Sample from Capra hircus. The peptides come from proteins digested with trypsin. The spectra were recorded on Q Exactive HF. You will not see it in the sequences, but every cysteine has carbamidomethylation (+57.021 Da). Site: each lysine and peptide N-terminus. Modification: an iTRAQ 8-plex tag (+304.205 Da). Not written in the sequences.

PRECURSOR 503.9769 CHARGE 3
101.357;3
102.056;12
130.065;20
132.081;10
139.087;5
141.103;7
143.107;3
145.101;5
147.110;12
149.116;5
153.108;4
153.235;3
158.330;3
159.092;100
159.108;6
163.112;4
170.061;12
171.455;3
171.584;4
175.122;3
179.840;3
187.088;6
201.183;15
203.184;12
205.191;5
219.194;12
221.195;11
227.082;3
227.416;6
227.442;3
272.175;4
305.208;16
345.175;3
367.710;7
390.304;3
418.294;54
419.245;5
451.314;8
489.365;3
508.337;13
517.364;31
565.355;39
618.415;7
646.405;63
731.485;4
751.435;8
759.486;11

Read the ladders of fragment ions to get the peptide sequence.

The 3+ precursor at m/z 503.9769 corresponds to a neutral mass of 1508.909 Da.

Reading from the C-terminal end, the y series starts at water plus a proton (19.018):
y1 451.314: +432.296 = K(+304.21)
y2 508.337: +57.023 = G
y3 565.355: +57.018 = G
y4 751.435: +186.080 = W
Going from the last y ion to the whole peptide (MH+): 758.48 = residues left unassigned

The b ions, taken from the N-terminus, build up from a proton (1.007):
b1 418.294: +417.287 = L/I with the terminal +304.21
b2 517.364: +99.070 = V
b3 646.405: +129.041 = E
b4 759.486: +113.081 = L/I

The peptide assignment is LVELWGGK, for which the calculated mass is 1508.918 Da. The mass differences alone cannot distinguish L from I.

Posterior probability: 0.99
Matched peaks:
y1 451.314
y2 508.337
y3 565.355
y4 751.435
b1 418.294
b2 517.364
b3 646.405
b4 759.486
y4-NH3^2+ 367.710
a1 390.304
a2 489.365
a3 618.415
imm E 102.056
imm W 159.092
whole tag 305.208